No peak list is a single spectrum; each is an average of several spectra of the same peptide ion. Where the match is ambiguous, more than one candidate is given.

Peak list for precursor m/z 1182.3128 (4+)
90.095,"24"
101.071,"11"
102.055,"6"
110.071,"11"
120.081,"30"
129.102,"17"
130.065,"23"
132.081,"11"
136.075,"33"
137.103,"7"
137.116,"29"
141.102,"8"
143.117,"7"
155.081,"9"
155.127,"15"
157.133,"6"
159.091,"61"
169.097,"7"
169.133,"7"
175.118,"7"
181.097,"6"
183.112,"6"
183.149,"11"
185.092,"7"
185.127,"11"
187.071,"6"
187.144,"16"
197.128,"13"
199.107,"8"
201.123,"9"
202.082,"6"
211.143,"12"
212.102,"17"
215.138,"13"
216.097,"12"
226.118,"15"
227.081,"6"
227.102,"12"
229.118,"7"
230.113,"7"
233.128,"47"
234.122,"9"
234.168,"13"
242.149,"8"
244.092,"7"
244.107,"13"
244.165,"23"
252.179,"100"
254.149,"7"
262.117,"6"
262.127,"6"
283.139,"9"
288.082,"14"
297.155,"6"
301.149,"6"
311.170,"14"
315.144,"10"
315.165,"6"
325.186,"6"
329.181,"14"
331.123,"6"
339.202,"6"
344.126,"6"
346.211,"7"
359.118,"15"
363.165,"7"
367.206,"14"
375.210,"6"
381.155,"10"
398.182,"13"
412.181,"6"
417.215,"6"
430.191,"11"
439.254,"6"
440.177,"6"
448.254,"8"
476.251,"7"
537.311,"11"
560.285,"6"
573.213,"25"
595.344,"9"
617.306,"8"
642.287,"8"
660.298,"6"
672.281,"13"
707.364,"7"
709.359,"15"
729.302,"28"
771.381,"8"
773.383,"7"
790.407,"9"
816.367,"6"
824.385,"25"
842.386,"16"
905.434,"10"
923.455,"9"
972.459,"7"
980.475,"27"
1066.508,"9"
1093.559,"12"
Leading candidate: LTNFSNLDPDM[Oxidation]LNKPFDPNNDYSIPYIWGATAIGVN[Deamidated]GDAVDPK
How sure: 60%
Could also be: anything else, 40%
Peak annotations: 120.081 = immonium F; 129.102 = y1-H2O; 136.075 = immonium Y; 159.091 = immonium W; 187.144 = a2; 197.128 = b2-H2O; 212.102 = internal-GAT-H2O; 215.138 = b2; 230.113 = internal-GAT; 242.149 = internal-AIG; 244.092 = internal-GDA; 244.165 = y2; 288.082 = internal-N[Deamidated]GD; 297.155 = internal-SNL-H2O; 301.149 = internal-GATA; 311.170 = b3-H2O; 315.144 = internal-WGA; 315.165 = internal-SNL; 329.181 = b3; 359.118 = internal-N[Deamidated]GDA; 363.165 = internal-TNF; 430.191 = internal-SNLD; 448.254 = a4; 476.251 = b4; 560.285 = internal-PYIW; 617.306 = internal-PYIWG; 660.298 = b6-NH3; 773.383 = b7-NH3; 790.407 = b7; 816.367 = y8; 905.434 = b8; 972.459 = y10

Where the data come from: Taxonomy: Escherichia coli. Fragmentation type: HCD.